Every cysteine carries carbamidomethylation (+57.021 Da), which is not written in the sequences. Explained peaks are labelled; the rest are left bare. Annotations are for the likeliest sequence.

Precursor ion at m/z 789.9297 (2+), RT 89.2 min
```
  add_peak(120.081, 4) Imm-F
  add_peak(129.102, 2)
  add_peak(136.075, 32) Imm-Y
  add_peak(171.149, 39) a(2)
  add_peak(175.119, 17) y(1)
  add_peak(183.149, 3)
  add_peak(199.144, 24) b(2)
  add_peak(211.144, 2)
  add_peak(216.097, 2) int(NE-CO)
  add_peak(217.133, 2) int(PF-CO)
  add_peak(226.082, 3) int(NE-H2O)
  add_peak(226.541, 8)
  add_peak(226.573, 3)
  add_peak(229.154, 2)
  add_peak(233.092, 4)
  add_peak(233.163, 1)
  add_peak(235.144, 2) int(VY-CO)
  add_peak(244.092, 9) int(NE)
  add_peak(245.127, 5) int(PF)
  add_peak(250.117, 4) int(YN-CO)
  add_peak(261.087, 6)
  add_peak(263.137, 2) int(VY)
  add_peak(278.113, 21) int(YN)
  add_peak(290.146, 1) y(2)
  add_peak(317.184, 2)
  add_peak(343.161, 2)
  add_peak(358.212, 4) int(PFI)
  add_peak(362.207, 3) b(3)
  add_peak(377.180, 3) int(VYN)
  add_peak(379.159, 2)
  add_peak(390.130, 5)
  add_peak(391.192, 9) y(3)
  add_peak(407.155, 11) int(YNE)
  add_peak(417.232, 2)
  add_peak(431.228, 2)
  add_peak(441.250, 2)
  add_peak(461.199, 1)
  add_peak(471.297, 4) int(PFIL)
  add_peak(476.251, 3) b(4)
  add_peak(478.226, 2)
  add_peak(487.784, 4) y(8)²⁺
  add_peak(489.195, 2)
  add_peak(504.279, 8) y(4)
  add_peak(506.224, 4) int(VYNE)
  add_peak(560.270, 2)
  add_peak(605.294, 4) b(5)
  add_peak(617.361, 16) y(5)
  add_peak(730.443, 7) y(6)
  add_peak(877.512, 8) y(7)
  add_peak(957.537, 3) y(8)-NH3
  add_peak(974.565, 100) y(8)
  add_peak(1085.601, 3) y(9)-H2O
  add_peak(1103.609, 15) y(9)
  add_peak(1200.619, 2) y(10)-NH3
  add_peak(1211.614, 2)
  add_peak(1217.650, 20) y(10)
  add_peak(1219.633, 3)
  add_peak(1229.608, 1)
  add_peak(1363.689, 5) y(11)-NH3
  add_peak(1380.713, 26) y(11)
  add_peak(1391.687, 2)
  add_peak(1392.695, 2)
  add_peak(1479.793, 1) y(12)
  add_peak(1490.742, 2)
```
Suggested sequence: VVYNEPFILITDR
Confidence: 99%
Formula: C74H115N17O21
Calculated monoisotopic mass: 1577.8453 Da
Precursor mass error: -0.3 ppm
Explained intensity: 86%
Backbone bonds with an ion: 12 of 12
Precursor neutral mass: 1577.845 Da
Specificity: one end was not made by the enzyme

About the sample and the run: Organism: Fervidobacterium changbaicum. Protease used: trypsin. Tandem mass spectra were obtained on Orbitrap Exploris 480.